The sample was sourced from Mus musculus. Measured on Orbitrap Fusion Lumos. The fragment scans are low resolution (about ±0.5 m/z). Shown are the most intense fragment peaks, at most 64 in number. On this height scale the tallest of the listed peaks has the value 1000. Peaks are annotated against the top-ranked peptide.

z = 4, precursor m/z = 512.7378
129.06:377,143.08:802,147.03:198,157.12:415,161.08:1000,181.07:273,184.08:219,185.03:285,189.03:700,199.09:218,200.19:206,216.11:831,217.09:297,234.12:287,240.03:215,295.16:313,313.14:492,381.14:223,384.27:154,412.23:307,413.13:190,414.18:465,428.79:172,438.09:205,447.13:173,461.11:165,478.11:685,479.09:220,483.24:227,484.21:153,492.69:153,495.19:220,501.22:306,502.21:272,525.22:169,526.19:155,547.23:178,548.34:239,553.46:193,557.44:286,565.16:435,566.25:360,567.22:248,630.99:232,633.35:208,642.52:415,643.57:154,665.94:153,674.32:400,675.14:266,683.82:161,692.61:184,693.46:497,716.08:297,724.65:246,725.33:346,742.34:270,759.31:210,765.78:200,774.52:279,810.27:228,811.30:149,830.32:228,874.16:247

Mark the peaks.
161.08 is a2+, 189.03 is b2+, 478.11 is y4+, 565.16 is y5+, 129.06 is y1-H2O+, 501.22 is b5+, 234.12 is y2+, 774.52 is y14++, 742.34 is b14++ or y7-NH3+, 630.99 is y11++, 381.14 is y3+, 479.09 is y4+ isotope, 759.31 is y7+, 147.03 is y1+, 547.23 is y5-H2O+

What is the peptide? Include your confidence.
STPSQVTSEEKDGHSPM[+15.9949]SK [0.99]